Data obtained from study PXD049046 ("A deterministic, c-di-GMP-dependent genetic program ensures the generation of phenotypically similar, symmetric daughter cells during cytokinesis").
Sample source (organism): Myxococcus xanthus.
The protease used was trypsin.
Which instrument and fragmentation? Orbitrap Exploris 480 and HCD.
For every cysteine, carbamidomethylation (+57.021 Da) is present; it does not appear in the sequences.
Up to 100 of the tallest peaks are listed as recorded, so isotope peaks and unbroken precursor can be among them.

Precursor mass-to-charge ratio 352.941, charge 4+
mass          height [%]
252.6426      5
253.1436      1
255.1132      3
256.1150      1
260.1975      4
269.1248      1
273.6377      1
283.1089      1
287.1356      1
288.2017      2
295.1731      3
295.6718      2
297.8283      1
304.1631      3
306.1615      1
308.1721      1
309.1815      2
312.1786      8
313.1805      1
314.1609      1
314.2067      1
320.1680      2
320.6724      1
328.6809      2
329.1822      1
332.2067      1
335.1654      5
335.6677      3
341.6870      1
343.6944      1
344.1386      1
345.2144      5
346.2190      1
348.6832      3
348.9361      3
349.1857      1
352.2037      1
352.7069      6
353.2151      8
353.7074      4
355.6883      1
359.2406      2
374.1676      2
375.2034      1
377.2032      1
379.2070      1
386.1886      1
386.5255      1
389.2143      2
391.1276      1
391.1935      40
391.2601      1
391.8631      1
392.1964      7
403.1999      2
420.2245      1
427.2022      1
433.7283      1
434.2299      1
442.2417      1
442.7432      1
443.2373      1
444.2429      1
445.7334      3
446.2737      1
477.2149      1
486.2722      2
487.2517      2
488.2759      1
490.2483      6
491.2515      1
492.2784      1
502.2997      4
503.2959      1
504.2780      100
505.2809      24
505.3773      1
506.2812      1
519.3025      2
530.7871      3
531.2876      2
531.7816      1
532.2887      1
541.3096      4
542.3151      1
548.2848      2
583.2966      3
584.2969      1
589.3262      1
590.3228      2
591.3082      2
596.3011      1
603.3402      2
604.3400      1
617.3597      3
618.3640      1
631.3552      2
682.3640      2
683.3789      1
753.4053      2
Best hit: unassigned
Observed mass: 1407.735 Da